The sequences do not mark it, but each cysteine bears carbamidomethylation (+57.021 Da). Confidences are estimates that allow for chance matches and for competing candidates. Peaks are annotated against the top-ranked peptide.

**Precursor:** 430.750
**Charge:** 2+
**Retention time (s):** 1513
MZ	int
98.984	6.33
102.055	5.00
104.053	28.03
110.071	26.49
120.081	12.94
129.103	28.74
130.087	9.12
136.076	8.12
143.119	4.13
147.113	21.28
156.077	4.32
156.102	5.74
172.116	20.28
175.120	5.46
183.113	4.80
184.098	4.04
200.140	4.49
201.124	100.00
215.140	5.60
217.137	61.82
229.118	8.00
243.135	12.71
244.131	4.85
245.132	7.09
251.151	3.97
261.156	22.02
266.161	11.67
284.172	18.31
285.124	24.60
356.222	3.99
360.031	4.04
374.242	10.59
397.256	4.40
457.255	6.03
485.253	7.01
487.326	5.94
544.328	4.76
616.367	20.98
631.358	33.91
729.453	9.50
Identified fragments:
ion	m/z
y1	147.113
y2	261.156
y3	374.242
y4	487.326
y5	616.367
y6	729.453
b2	245.132
y1-H2O	129.103
y1-NH3	130.087
y2-NH3	244.131
y6-H2O++	356.222
a2	217.137
imm E	102.055
imm M	104.053
Ranked matches:
1. MIEIINK - 70%
2. MIELLNK - 30%
I/L variants: identical fragment masses.

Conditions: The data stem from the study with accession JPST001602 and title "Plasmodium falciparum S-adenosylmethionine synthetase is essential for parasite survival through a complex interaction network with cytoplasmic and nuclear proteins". Experimental condition: organism: Plasmodium falciparum; strain: NF54; extract: streptavidin pull-down of biotinylated proteins; method: nanoLC-MS/MS Orbitrap Exploris 480 DDA positive mode. Proteolysis: trypsin. Fragmentation was carried out by HCD.